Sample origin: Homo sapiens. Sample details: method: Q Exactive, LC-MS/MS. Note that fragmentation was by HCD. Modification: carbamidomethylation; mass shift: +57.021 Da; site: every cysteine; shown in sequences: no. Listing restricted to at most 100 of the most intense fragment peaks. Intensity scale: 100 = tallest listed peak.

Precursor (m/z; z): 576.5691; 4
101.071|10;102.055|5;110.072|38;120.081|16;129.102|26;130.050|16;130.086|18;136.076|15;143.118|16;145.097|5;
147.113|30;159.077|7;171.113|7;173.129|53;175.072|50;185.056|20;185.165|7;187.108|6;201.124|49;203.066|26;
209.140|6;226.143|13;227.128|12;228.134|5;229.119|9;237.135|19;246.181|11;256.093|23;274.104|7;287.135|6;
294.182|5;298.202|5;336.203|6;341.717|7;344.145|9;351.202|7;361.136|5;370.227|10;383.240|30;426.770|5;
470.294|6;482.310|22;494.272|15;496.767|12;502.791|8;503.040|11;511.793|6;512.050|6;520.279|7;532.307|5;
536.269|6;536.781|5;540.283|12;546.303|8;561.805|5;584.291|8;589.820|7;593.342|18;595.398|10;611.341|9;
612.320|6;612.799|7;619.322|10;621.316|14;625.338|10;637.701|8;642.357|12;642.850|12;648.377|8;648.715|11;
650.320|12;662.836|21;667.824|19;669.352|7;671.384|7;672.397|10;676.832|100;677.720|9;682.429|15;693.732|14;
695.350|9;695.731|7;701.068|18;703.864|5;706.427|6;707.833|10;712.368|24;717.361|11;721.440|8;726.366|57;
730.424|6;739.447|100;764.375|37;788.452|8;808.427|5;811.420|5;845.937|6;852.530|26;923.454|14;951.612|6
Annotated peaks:
y1+: 147.11
y2+: 246.18
y3+: 383.24
y4+: 482.31
y5+: 595.40
y5++: 298.20
y6+: 682.43
y6++: 341.72
y7+: 739.45
y7++: 370.23
y8+: 852.53
y8++: 426.77
y18+++: 648.38
y20+++: 701.07
b2+: 203.07
b3+: 274.10
b4+: 361.14
b11++: 584.29
b12++: 612.80
b13++: 676.83
b14++: 726.37
b16++: 811.42
y1-H2O+: 129.10
y1-NH3+: 130.09
y7-H2O+: 721.44
b2-H2O+: 185.06
b3-H2O+: 256.09
b13-H2O++: 667.82
b14-H2O++: 717.36
b17-H2O++: 845.94
a2+: 175.07
internal LG-CO: 143.12
internal SA: 159.08
internal LG: 171.11
internal SL-CO: 173.13
internal SL: 201.12
internal VH-CO: 209.14
internal QV: 228.13
internal VH: 237.14
internal TGQ: 287.14
internal VHV: 336.20
Imm-Q: 101.07
Imm-H: 110.07
y18+++ iso1: 648.72
Peptide call: DSASPIRTTHTGQVLGSLVHVK - secure
PTMs: none
Molecular formula: C99H167N31O32
Error: +3.4 ppm
Bonds covered: 14 of 21
Source protein: Cocaine esterase (CES2, O00748)
Protein positions: 28-49
Organism: Homo sapiens
Neutral mass: 2302.247 Da